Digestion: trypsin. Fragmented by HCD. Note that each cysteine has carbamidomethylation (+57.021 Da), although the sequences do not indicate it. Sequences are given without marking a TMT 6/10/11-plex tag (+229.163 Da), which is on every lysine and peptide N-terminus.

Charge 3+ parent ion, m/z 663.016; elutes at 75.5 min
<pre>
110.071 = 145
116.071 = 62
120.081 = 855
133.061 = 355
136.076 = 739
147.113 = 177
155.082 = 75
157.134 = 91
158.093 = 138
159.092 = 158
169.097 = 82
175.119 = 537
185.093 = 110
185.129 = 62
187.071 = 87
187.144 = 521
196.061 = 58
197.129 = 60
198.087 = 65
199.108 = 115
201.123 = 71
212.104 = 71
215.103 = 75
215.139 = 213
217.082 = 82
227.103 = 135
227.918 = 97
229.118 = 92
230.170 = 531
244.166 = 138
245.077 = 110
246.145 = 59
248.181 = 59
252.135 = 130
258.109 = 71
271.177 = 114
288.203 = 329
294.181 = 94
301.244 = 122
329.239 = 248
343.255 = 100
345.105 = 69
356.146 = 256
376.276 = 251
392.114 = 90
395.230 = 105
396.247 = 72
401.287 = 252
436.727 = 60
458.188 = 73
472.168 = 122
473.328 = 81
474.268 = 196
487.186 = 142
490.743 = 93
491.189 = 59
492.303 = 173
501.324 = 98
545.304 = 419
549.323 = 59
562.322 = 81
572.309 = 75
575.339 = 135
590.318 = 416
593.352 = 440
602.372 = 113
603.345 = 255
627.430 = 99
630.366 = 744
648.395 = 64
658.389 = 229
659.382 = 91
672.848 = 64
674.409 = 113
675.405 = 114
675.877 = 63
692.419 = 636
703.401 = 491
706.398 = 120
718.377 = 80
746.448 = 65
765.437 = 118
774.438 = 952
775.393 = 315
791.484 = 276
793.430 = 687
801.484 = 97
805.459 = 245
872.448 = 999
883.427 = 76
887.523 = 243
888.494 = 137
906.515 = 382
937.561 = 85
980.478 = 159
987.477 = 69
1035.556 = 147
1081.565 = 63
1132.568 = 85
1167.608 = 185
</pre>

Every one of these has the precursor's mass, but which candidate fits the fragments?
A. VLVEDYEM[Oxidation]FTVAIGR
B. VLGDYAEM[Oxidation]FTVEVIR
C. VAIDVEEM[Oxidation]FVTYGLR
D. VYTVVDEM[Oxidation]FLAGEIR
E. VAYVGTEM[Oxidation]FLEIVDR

D

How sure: very high, 99%
Labelled peaks: imm. F = 120.08, imm. Y = 136.08, y1-NH3 = 158.09, y1 = 175.12, intact tag = 230.17, internal AGE = 258.11, y2-NH3 = 271.18, y2 = 288.20, a1 = 301.24, b1 = 329.24, internal DEM[Oxidation] = 392.11, y4 = 474.27, b2 = 492.30, y5 = 545.30, b3-H2O = 575.34, b3 = 593.35, y6 = 658.39, b4-H2O = 674.41, b4 = 692.42, b5 = 791.48, y7 = 805.46, y8-CH4SO = 888.49, b6 = 906.52, b7 = 1035.56, y10-CH4SO = 1132.57